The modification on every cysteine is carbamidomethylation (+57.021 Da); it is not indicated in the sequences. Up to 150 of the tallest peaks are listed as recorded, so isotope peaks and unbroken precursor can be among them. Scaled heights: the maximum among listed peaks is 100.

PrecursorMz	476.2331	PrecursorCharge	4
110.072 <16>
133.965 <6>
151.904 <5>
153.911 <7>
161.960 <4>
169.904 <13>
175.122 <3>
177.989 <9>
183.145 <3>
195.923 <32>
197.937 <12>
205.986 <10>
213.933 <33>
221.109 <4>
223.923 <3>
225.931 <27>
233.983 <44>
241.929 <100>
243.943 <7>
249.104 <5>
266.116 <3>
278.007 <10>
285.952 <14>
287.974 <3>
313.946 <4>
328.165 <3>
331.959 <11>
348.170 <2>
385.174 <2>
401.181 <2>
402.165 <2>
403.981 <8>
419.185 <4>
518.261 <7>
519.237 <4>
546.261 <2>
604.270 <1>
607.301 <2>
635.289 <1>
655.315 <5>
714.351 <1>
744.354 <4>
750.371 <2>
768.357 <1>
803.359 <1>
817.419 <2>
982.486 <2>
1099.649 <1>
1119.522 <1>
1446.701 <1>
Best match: HQHEDRPHPLHVEDR
Certainty: strong
Next best: none
Mods: none | Elemental formula: C80H120N30O25 | Mass error: -0.4 ppm | Matched intensity: 12% | Measured neutral mass: 1900.903 Da | Residues whose order the peaks leave open: H1-Q2, E4-R6, P7-H8, P9-L10, E13-D14
Fragment matches: 175.122 y1, 419.185 y3, 518.261 y4, 655.315 y5, 328.165 y5++, 750.371 y12++, 546.261 y13+++, 803.359 b6, 519.237 b8++, 401.181 y3-H2O, 402.165 y3-NH3, 385.174 b3-H2O, 110.072 imm. H

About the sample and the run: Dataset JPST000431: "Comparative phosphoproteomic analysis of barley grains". Sample conditions: organism: Hordeum vulgare; material: seed embryo; extract: phosphopeptide enrichment (HAMMOC). Protease used: trypsin. Instrument used: TripleTOF 5600.